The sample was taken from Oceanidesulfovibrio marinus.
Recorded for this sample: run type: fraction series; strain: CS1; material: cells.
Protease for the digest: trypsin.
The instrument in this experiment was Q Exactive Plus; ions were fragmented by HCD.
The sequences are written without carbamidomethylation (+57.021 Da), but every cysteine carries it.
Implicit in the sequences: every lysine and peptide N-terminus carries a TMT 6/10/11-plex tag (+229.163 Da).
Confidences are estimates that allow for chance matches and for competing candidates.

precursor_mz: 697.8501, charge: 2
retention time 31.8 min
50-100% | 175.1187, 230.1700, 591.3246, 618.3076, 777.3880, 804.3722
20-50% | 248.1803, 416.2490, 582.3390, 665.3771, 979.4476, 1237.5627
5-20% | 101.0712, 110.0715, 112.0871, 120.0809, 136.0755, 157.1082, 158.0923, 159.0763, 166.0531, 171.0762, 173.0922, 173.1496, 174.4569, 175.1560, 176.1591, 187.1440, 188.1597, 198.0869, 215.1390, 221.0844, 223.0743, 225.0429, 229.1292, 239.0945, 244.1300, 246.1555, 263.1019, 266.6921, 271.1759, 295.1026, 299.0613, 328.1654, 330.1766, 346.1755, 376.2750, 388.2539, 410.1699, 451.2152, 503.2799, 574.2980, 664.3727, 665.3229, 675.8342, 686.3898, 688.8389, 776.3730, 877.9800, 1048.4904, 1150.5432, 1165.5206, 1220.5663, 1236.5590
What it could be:
1. WSDGEPFTAR (confident)
PTMs: only the fixed ones; Elemental formula: C60[13C]4H92N15[15N]O19; Error: +2.0 ppm; Matched intensity: 62%; Bonds covered: 7 of 9; Precursor neutral mass: 1393.686 Da
Ions assigned: R-NH3 immonium = 112.09 | F immonium = 120.08 | y1-H2O = 157.11 | y1-NH3 = 158.09 | internal-TA = 173.09 | y1 = 175.12 | y2-NH3 = 229.13 | tag ion = 230.17 | y2 = 246.16 | internal-PFT-H2O = 328.17 | y3-NH3 = 330.18 | internal-PFT = 346.18 | a1 = 388.25 | b1 = 416.25 | b2 = 503.28 | y5-NH3 = 574.30 | y5 = 591.32 | b3 = 618.31 | parent-H2O++ = 688.84 | a5 = 776.37 | y7 = 777.39 | b5 = 804.37 | y9 = 979.45 | b7 = 1048.49 | b9 = 1220.57